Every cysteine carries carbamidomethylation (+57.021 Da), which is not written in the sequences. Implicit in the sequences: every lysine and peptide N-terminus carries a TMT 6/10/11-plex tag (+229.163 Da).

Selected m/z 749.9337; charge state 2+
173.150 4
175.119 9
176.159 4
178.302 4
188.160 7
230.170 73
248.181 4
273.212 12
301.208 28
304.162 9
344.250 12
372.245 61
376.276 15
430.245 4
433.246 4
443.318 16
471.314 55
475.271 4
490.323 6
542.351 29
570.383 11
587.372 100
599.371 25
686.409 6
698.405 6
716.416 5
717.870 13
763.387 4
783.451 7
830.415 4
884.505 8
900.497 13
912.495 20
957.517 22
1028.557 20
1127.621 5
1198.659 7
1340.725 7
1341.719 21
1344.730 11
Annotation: 230.170: cleaved tag; 273.212: a1; 301.208: b1; 344.250: a2; 372.245: b2; 376.276: y1; 443.318: a3; 471.314: b3; 490.323: y3; 542.351: b4; 587.372: y4; 599.371: b5; 698.405: y5-18; 716.416: y5; 783.451: b7; 884.505: a8; 900.497: y7; 912.495: b8; 957.517: y8; 1028.557: y9; 1127.621: y10; 1198.659: y11
Proposed peptide: AAVAGPSEPGGK
Estimated probability: 99%
Modifications: only the fixed ones
Molecular formula: C60[13C]8H113N15[15N]2O20
Error: -1.9 ppm
Intensity explained: 81%
Bond coverage: 9 of 11
Termini: one end was not made by the enzyme

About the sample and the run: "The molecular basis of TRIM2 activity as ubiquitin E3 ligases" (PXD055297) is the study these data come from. Species in the dataset: Homo sapiens and Mus musculus. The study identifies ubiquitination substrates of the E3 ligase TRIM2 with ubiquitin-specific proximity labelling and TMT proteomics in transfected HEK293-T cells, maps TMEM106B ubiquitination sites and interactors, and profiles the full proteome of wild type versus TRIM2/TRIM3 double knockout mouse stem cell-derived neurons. Sample conditions: method: TMT isobaric labelling, high pH reversed-phase fractionation, nanoLC-MS/MS DDA; fraction: fraction 10. The digesting enzyme was trypsin. The spectra were recorded with HCD fragmentation.